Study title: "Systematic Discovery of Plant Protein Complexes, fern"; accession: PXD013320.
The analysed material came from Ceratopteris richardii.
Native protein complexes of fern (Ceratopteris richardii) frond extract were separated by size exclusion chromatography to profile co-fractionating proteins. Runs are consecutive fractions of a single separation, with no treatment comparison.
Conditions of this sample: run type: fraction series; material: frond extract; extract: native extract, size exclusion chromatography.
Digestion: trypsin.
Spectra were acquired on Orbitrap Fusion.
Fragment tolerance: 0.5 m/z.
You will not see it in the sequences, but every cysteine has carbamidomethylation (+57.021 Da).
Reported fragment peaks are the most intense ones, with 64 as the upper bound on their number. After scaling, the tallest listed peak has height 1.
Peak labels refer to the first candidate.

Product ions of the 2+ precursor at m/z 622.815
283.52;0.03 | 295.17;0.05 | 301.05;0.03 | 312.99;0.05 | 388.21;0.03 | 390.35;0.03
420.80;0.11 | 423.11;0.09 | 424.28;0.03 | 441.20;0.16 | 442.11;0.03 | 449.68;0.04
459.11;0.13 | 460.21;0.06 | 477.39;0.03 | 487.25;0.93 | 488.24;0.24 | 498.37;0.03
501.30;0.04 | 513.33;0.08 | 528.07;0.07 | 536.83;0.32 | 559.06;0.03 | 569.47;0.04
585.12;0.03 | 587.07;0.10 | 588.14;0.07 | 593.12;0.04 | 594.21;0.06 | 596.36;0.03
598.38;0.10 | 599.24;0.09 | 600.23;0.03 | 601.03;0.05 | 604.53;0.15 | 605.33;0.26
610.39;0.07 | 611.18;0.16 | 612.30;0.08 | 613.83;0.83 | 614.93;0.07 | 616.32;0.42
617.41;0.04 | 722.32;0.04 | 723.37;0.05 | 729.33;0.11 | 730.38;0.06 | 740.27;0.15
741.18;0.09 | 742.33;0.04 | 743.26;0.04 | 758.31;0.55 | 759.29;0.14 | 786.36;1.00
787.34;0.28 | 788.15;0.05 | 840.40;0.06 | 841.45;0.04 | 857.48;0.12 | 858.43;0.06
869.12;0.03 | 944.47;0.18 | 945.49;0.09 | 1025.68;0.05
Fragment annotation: 301.05 [b_3], 388.21 [b_4], 441.20 [b_5-H2O], 459.11 [b_5], 487.25 [y_5], 488.24 [y_5+i], 536.83 [y_11(2+)], 613.83 [prec-H2O(2+)], 616.32 [y_6], 617.41 [y_6+i], 729.33 [y_7], 740.27 [b_8-H2O], 741.18 [b_8-H2O+i], 758.31 [b_8], 759.29 [b_8+i], 786.36 [y_8], 787.34 [y_8+i], 840.40 [y_9-NH3], 841.45 [y_9-NH3+i], 857.48 [y_9], 858.43 [y_9+i], 944.47 [y_10], 945.49 [y_10+i]
Putative IDs:
1. ATQSAGLEPGGTR | 0.99
Modifications: none; Calculated monoisotopic mass: 1243.6157 Da; Explained intensity: 70%; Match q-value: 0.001; Source protein: Uncharacterized protein (KP509_34G020000, A0A8T2QJD7); Protein positions: 46-58; Protein's organism: Ceratopteris richardii; Observed mass: 1243.615 Da; Peptide ends: one end was not made by the enzyme; Order not fixed by the main ion series: A1-T2, P9-R13